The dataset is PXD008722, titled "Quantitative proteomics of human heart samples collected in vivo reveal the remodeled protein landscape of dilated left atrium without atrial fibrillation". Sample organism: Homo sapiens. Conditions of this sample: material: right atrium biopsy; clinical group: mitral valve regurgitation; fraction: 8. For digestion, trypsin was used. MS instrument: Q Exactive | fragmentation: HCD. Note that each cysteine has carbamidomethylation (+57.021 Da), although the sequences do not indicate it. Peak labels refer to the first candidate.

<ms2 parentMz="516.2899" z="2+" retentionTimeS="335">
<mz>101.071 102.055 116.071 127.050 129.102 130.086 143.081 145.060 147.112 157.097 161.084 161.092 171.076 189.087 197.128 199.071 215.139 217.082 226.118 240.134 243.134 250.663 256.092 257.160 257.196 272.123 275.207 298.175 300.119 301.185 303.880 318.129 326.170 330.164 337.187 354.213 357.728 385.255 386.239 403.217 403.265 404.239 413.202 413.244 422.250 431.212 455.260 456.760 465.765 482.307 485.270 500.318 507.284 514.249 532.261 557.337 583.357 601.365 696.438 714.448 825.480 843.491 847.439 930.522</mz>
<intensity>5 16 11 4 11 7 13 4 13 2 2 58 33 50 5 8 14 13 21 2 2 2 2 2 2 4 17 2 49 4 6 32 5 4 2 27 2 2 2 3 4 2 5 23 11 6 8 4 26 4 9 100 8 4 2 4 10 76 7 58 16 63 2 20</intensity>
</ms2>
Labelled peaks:
101.07 immonium Q
102.06 immonium E
129.10 y1-18
130.09 y1-17
147.11 y1
161.09 a2
171.08 b2-18
189.09 b2
197.13 internal-IT-18
199.07 internal-SE-18
215.14 internal-IT
217.08 internal-SE
226.12 internal-PQ
243.13 internal-EI
250.66 y4^2+
257.16 internal-QK
257.20 y2-18
275.21 y2
300.12 b3-18
301.19 y5^2+
318.13 b3
330.16 internal-SEI
354.21 internal-PQK
357.73 y6^2+
385.26 y3-18
386.24 y3-17
403.22 a4
403.27 y3
413.20 b4-18
413.24 y7-18^2+
422.25 y7^2+
431.21 b4
455.26 internal-TPQK
456.76 y8-18^2+
465.77 y8^2+
482.31 y4-18
500.32 y4
507.28 prec-18^2+
514.25 b5-18
532.26 b5
583.36 y5-18
601.37 y5
696.44 y6-18
714.45 y6
825.48 y7-18
843.49 y7
930.52 y8
Interpretation: TSEITPQKK
Reliability: high, 99%
Mods: none | Elemental formula: C44H78N12O16 | Theoretical neutral mass: 1030.5659 Da | Precursor mass error: -0.6 ppm | Matched intensity: 92% | Bond coverage: 8 of 8 | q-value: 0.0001 | From protein: Titin (TTN, Q8WZ42) | Species: Homo sapiens